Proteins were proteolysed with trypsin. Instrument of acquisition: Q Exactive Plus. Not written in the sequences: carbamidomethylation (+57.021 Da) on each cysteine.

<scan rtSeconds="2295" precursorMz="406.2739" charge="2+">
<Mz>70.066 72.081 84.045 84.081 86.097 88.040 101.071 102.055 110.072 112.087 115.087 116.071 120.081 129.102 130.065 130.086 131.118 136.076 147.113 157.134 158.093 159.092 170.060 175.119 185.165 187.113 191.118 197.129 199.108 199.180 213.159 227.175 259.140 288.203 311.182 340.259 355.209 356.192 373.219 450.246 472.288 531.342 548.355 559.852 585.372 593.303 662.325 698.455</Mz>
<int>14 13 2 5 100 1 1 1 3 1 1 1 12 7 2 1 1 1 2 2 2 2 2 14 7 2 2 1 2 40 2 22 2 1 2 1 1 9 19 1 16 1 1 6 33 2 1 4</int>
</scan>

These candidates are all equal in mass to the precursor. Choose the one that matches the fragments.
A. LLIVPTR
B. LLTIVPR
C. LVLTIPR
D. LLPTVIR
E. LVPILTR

Choice A, LLIVPTR.

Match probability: 90%
Runners-up: LILVPTR (prob. 5%)
Labelled peaks (best match):
70.066: immonium P
72.081: immonium V
86.097: immonium L/I
112.087: immonium R-NH3
158.093: y1-NH3
175.119: y1
185.165: internal-IV-CO
197.129: internal-VP
199.108: internal-PT
199.180: a2
213.159: internal-IV
227.175: b2
259.140: y2-NH3
340.259: b3
355.209: y3-H2O
356.192: y3-NH3
373.219: y3
472.288: y4
585.372: y5
698.455: y6